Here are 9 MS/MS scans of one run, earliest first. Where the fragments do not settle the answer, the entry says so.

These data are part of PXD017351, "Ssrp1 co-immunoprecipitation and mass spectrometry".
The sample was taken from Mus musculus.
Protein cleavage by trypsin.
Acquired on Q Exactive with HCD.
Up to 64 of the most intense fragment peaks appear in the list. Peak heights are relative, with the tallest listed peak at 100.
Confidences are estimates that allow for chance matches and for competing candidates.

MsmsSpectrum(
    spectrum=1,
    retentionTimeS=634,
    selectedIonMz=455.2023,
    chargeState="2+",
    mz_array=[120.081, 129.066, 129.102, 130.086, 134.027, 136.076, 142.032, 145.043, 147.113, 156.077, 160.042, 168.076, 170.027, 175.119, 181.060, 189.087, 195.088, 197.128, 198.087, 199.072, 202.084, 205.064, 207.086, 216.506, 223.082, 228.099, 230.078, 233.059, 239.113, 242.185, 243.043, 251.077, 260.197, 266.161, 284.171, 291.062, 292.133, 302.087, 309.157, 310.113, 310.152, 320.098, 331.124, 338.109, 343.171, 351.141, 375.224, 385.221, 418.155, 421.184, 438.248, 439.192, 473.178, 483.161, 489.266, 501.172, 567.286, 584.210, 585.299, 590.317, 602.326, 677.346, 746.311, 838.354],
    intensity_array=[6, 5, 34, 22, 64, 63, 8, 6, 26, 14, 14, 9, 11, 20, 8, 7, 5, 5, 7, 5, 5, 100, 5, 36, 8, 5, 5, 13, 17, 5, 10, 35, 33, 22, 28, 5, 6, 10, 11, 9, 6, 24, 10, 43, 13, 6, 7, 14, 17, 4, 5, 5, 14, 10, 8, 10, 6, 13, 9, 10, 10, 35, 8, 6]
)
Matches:
* AC[+58.0055]STNDLK, 90%
Peak assignments: 129.102 is y1-H2O | 130.086 is y1-NH3 | 147.113 is y1 | 205.064 is a2 | 233.059 is b2 | 242.185 is y2-H2O | 260.197 is y2 | 331.124 is int. TND | 375.224 is y3 | 418.155 is int. STND | 489.266 is y4 | 590.317 is y5 | 677.346 is y6 | 838.354 is y7

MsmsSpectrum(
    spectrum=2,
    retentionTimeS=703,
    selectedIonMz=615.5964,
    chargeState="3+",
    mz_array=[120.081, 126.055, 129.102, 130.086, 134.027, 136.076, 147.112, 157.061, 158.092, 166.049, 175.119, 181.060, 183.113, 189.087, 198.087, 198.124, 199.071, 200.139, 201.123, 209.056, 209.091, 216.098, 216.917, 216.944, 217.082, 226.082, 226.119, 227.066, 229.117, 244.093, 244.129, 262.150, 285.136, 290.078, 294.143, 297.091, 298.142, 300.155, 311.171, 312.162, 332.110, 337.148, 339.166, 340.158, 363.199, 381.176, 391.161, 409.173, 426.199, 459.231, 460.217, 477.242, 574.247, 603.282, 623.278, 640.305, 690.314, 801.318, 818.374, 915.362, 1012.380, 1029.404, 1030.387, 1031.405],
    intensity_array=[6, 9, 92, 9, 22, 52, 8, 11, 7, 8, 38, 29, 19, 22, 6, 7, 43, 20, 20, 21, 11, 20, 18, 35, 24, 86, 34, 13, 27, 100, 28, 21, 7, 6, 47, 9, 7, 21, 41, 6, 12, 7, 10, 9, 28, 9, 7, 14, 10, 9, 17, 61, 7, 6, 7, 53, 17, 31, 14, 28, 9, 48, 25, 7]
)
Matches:
* ENISEDKNNC[+58.0055]YNTSR, 90%
Peak assignments: 136.076 is imm Y | 158.092 is y1-NH3 | 175.119 is y1 | 183.113 is int. IS-H2O | 189.087 is int. TS | 199.071 is int. SE-H2O | 201.123 is int. IS | 216.098 is a2 | 217.082 is int. SE | 226.082 is b2-H2O | 227.066 is b2-NH3 | 244.093 is b2 | 244.129 is int. DK | 262.150 is y2 | 332.110 is int. SED | 339.166 is b3-H2O | 363.199 is y3 | 426.199 is b4-H2O | 459.231 is y4-H2O | 460.217 is y4-NH3 | 477.242 is y4 | 623.278 is y5-NH3 | 640.305 is y5 | 801.318 is y6 | 915.362 is y7 | 1012.380 is y8-NH3 | 1029.404 is y8

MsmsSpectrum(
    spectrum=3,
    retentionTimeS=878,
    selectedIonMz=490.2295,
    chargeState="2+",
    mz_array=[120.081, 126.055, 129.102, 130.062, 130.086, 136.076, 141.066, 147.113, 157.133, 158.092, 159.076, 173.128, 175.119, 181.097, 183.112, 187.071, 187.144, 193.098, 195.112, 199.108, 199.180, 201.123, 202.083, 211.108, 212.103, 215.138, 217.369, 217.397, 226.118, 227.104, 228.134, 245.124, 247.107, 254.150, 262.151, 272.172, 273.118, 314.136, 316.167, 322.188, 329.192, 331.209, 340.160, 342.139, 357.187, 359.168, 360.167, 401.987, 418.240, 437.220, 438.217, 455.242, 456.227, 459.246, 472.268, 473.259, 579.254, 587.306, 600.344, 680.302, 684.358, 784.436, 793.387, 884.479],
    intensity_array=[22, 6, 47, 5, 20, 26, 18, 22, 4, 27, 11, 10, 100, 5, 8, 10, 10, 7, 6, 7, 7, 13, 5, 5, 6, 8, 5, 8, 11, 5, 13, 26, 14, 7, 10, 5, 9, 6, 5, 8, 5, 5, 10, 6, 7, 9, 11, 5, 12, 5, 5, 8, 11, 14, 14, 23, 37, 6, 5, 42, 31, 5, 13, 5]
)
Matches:
* ADLTC[+58.0055]SGVR, 90%
Peak assignments: 158.092 is y1-NH3 | 159.076 is a2 | 175.119 is y1 | 187.071 is b2 | 331.209 is y3 | 418.240 is y4 | 579.254 is y5 | 680.302 is y6 | 793.387 is y7

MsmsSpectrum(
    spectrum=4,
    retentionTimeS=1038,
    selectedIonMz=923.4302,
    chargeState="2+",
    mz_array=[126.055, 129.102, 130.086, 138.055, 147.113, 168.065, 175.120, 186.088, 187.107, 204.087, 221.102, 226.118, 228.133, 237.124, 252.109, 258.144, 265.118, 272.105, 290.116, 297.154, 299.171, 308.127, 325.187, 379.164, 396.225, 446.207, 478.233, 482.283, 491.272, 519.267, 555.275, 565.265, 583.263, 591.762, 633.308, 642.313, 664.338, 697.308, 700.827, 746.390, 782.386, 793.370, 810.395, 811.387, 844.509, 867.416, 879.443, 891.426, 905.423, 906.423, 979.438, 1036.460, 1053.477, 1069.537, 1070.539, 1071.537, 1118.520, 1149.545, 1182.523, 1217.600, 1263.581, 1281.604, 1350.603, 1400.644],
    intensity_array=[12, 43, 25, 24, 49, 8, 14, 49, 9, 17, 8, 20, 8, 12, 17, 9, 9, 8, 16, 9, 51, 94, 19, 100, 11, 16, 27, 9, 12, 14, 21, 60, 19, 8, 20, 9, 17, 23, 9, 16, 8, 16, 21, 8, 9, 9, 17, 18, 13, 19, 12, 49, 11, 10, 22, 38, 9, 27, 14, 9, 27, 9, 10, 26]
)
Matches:
* ANLM[+15.9949]HNLGGEEVSVAC[+58.0055]K, 90%
Peak assignments: 129.102 is y1-H2O | 130.086 is y1-NH3 | 147.113 is y1 | 186.088 is b2 | 187.107 is int. VS | 228.133 is int. NL | 252.109 is int. HN | 258.144 is int. SVA | 290.116 is y2-H2O | 299.171 is b3 | 308.127 is y2 | 379.164 is y3 | 446.207 is b4 | 478.233 is y4 | 519.267 is b5-CH4SO | 565.265 is y5 | 583.263 is b5 | 591.762 is b11++ | 633.308 is b6-CH4SO | 664.338 is y6 | 697.308 is b6 | 700.827 is y13++ | 746.390 is b7-CH4SO | 793.370 is y7 | 810.395 is b7 | 867.416 is b8 | 891.426 is prec-CH4SO++ | 906.423 is b9-H2O | 979.438 is y9 | 1036.460 is y10 | 1053.477 is b10 | 1118.520 is b11-CH4SO | 1149.545 is y11 | 1182.523 is b11 | 1263.581 is y12 | 1350.603 is b13-H2O | 1400.644 is y13

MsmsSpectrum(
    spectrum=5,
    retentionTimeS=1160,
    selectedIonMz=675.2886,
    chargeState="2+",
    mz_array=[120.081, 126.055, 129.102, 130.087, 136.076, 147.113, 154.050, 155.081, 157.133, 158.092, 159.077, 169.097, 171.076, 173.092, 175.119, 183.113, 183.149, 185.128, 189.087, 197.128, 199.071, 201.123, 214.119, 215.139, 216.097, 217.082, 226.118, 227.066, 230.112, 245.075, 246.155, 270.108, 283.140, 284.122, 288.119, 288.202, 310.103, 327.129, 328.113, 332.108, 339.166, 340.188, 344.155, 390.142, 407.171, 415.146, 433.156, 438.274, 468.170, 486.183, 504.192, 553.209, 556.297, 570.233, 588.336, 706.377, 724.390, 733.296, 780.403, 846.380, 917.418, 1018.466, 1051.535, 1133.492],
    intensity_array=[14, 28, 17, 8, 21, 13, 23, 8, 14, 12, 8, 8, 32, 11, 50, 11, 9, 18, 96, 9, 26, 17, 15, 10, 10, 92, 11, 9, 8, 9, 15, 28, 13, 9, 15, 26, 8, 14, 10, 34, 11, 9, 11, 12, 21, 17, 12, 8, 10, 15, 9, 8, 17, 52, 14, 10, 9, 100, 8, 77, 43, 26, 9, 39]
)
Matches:
* SEDTALYYC[+58.0055]AR, 45%
* SEDTAIYYC[+58.0055]AR, 45%
Peak assignments for the first candidate: 136.076 is imm Y | 155.081 is int. TA-H2O | 157.133 is int. AL-CO | 158.092 is y1-NH3 | 173.092 is int. TA | 175.119 is y1 | 185.128 is int. AL | 189.087 is a2 | 199.071 is b2-H2O | 217.082 is b2 | 227.066 is int. ED-H2O | 245.075 is int. ED | 246.155 is y2 | 270.108 is int. DTA-H2O | 288.119 is int. DTA | 332.108 is b3 | 390.142 is y3-NH3 | 407.171 is y3 | 415.146 is b4-H2O | 433.156 is b4 | 486.183 is b5-H2O | 504.192 is b5 | 553.209 is y4-NH3 | 570.233 is y4 | 733.296 is y5 | 846.380 is y6 | 917.418 is y7 | 1018.466 is y8 | 1133.492 is y9

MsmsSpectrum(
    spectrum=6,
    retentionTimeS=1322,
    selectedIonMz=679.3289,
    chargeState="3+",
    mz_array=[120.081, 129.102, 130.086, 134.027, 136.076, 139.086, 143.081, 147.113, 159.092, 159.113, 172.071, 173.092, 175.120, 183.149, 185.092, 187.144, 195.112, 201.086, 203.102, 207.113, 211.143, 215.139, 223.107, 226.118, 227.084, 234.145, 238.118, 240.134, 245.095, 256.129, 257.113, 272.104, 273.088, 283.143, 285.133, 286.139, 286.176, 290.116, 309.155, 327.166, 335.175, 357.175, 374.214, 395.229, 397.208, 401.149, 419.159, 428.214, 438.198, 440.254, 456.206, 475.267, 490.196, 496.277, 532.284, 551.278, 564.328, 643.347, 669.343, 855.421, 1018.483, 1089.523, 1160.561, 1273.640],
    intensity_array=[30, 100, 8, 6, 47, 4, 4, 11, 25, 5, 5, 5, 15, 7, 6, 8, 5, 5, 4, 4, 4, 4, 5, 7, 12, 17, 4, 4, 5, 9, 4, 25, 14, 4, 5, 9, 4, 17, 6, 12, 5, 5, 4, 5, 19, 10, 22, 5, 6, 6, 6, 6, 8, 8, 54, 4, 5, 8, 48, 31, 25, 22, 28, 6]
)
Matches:
* C[+58.0055]KEAATTIAAYWHGTQAR, 90%
Peak assignments: 134.027 is a1 | 136.076 is imm Y | 143.081 is int. AA | 159.092 is imm W | 173.092 is int. AT | 175.120 is y1 | 185.092 is int. TT-H2O | 187.144 is int. TI-CO | 201.086 is int. EA | 203.102 is int. TT | 215.139 is int. TI | 272.104 is b2-H2O | 273.088 is b2-NH3 | 286.176 is int. TIA | 290.116 is b2 | 335.175 is y6++ | 374.214 is y3 | 401.149 is b3-H2O | 419.159 is b3 | 428.214 is y7++ | 475.267 is y4 | 490.196 is b4 | 532.284 is y5 | 669.343 is y6 | 855.421 is y7 | 1018.483 is b10 | 1089.523 is y9 | 1160.561 is y10 | 1273.640 is y11

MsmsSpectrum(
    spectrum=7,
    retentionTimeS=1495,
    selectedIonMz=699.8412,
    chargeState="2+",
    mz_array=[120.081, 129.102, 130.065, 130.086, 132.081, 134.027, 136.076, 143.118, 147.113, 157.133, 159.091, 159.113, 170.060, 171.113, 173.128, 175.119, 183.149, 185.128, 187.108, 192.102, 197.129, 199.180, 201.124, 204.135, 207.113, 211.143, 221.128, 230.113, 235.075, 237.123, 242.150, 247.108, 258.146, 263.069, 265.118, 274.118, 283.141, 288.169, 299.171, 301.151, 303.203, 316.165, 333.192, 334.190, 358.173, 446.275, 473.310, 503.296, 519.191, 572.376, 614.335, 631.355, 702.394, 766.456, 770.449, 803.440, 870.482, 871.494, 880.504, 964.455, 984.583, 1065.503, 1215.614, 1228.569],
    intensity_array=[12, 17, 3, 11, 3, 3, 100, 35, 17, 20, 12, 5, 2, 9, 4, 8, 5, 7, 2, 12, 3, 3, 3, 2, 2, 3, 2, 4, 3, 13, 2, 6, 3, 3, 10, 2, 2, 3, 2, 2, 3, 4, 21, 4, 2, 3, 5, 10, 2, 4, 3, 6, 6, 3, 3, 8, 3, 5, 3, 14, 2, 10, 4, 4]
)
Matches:
* GIYTC[+58.0055]TAQGIWK, 90%
Peak assignments: 129.102 is y1-H2O | 130.086 is y1-NH3 | 136.076 is imm Y | 143.118 is a2 | 147.113 is y1 | 159.091 is imm W | 171.113 is b2 | 235.075 is int. TC[+58.0055]-CO | 237.123 is int. YT-CO | 247.108 is int. YT-H2O | 263.069 is int. TC[+58.0055] | 265.118 is int. YT | 283.141 is int. TAQ-H2O | 299.171 is int. QGI | 301.151 is int. TAQ | 316.165 is b3-H2O | 333.192 is y2 | 358.173 is int. TAQG | 446.275 is y3 | 503.296 is y4 | 614.335 is y5-NH3 | 631.355 is y5 | 702.394 is y6 | 803.440 is y7 | 964.455 is y8 | 1065.503 is y9 | 1228.569 is y10

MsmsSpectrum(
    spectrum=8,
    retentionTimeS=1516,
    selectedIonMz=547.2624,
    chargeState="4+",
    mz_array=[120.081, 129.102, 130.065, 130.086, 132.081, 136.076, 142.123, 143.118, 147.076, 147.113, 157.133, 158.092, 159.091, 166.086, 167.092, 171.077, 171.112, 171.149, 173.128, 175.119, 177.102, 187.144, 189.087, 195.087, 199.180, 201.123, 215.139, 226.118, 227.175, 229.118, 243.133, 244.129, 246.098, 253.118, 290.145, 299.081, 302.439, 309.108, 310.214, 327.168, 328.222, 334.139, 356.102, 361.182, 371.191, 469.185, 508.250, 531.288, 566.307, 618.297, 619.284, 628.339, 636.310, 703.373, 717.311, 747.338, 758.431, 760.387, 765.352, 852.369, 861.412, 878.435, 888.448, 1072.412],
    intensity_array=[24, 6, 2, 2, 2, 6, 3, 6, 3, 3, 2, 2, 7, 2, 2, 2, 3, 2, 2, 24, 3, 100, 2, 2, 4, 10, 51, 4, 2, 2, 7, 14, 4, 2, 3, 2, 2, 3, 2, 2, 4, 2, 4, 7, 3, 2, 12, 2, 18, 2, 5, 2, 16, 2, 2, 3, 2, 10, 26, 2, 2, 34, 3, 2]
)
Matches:
* LGC[+58.0055]HPQTGFADIQGHPFFR, 90%
Peak assignments: 120.081 is imm F | 143.118 is a2 | 158.092 is y1-NH3 | 171.112 is b2 | 175.119 is y1 | 469.185 is b4 | 566.307 is y4 | 703.373 is y5 | 760.387 is y6 | 852.369 is b8 | 888.448 is y7

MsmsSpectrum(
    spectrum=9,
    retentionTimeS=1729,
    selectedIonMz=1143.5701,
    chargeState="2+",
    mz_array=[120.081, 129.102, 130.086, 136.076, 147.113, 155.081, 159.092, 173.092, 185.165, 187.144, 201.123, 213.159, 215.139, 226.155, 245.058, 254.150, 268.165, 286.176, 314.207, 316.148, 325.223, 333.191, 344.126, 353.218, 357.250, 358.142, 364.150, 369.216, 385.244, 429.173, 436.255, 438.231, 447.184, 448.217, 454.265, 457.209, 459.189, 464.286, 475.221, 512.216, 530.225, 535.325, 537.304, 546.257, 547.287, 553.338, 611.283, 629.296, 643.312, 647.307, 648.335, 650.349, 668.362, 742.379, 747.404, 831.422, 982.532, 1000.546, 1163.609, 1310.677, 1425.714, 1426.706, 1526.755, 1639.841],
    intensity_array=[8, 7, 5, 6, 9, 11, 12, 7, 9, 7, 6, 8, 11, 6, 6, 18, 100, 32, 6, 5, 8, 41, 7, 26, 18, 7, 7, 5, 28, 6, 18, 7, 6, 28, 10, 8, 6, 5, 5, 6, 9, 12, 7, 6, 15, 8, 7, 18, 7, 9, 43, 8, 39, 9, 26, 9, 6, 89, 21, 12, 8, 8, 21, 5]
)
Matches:
* ATLVC[+58.0055]TITDFYPGVVTVDWK, 90%
Peak assignments: 120.081 is imm F | 129.102 is y1-H2O | 130.086 is y1-NH3 | 136.076 is imm Y | 147.113 is y1 | 155.081 is b2-H2O | 159.092 is imm W | 173.092 is b2 | 185.165 is int. LV-CO | 187.144 is int. TL-CO | 201.123 is int. VT | 213.159 is int. LV | 215.139 is int. TL | 254.150 is int. PGV | 268.165 is b3-H2O | 286.176 is b3 | 314.207 is int. TLV | 316.148 is int. TVD | 333.191 is y2 | 353.218 is int. PGVV | 357.250 is a4 | 364.150 is int. TDF | 385.244 is b4 | 448.217 is y3 | 454.265 is int. PGVVT | 475.221 is int. TLVC[+58.0055] | 546.257 is b5 | 547.287 is y4 | 553.338 is int. PGVVTV | 629.296 is b6-H2O | 647.307 is b6 | 648.335 is y5 | 742.379 is b7-H2O | 747.404 is y6 | 982.532 is y9-H2O | 1000.546 is y9 | 1163.609 is y10 | 1310.677 is y11 | 1425.714 is y12 | 1426.706 is y12 iso1 | 1526.755 is y13 | 1639.841 is y14